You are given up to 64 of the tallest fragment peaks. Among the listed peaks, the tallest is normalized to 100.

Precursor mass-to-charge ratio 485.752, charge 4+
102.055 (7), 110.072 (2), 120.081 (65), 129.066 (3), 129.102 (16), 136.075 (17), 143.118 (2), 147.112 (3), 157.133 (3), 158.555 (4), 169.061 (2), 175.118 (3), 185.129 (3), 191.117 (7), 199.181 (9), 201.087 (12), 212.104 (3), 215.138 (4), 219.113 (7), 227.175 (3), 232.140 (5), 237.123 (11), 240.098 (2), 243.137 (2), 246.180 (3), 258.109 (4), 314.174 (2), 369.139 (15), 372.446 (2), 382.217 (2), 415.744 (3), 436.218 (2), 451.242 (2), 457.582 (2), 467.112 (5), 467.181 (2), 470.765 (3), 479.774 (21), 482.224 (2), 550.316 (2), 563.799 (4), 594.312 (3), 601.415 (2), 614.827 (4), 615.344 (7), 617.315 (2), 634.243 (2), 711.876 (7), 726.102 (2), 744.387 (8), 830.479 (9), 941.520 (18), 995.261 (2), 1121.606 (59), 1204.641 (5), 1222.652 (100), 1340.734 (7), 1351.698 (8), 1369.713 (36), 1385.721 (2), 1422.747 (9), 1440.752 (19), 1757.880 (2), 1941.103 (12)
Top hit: EGAELAFTYQNDKLKGR
Estimated confidence: 0.99
Other possibilities: none
PTMs: none; Elemental formula: C85H134N24O28; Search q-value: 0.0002; From protein: Enoyl-[acyl-carrier-protein] reductase [NADH] FabI (fabI, P0AEK5); Residues: 31-47; Measured neutral mass: 1938.979 Da
Annotation: a1 102.055, Imm-F 120.081, internal GA 129.066, Imm-Y 136.075, internal LA-CO 157.133, b2-H2O 169.061, y1 175.118, internal LA 185.129, internal AF-CO 191.117, internal AE 201.087, internal AF 219.113, y2 232.140, b3-H2O 240.098, b3 258.109, b4-H2O 369.139, y7^2 415.744, y8-H2O^2 470.765, y8^2 479.774, b5-H2O 482.224, y5 601.415, y12-H2O^2 711.876, y7 830.479, y8-NH3 941.520, y9 1121.606, y10-H2O 1204.641, y10 1222.652, y11-H2O 1351.698, y11 1369.713, y12-H2O 1422.747, y12 1440.752

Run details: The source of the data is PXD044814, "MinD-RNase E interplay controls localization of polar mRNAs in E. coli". Biological source: Escherichia coli. Sample conditions: strain: chi1488 (minicell-producing); material: minicells (cell poles); extract: anti-GFP pull-down of MS2-GFP-bound RNA, on-bead tryptic digest. Enzyme: trypsin. These spectra were measured on Q Exactive Plus. Fragments with a clear isotope pattern were recalculated as singly charged ions.